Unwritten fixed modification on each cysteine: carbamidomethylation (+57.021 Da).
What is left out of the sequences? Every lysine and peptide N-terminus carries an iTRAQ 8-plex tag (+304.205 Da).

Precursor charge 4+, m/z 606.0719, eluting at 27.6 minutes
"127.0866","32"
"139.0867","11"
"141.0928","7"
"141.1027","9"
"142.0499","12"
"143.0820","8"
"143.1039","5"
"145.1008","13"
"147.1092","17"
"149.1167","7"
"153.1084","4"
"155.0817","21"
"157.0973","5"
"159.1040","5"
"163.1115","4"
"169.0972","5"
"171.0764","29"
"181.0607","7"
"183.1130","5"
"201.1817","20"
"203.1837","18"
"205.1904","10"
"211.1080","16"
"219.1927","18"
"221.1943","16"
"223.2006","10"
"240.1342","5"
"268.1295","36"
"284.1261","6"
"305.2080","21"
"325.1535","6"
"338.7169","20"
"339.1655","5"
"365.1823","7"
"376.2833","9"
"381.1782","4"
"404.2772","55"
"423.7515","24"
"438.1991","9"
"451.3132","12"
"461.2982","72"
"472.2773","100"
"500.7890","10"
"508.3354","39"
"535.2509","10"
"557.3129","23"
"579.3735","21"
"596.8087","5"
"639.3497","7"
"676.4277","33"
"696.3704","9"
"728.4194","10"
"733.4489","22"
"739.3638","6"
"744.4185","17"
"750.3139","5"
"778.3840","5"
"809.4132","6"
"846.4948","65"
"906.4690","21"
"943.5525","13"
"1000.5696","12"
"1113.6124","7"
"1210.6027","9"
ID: VGPP(+15.99)GPSGNAGPP(+15.99)GPP(+15.99)GPAGK (prob. 35%); or anything else (prob. 65%)
Precursor neutral mass: 2420.258 Da
Ion assignments: 127.0866 is int GP-CO, 141.1027 is int PA-CO, 143.0820 is int P(+15.99)G-CO, 155.0817 is int GP, 169.0972 is int PA, 171.0764 is int P(+15.99)G, 183.1130 is int PP(+15.99)-CO, 211.1080 is int PP(+15.99), 268.1295 is int GPP(+15.99), 338.7169 is y4^2+, 339.1655 is int AGPP(+15.99), 365.1823 is int PP(+15.99)GP, 376.2833 is a1, 381.1782 is int P(+15.99)GPP(+15.99), 404.2772 is b1, 423.7515 is y6^2+, 438.1991 is int P(+15.99)GPP(+15.99)G, 451.3132 is y1, 461.2982 is b2, 472.2773 is y7^2+, 500.7890 is y8^2+, 508.3354 is y2, 535.2509 is int PP(+15.99)GPP(+15.99)G, 557.3129 is y9^2+, 579.3735 is y3, 676.4277 is y4, 728.4194 is b5, 733.4489 is y5, 846.4948 is y6, 943.5525 is y7, 1000.5696 is y8, 1113.6124 is y9

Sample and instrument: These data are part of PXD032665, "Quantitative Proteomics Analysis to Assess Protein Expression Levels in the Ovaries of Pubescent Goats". The sample analysed here came from Capra hircus. Sample conditions: strain: Anhui white goat; material: ovary; itraq mix: prepubertal and pubertal ovaries. The protease used was trypsin. Instrument: Q Exactive HF.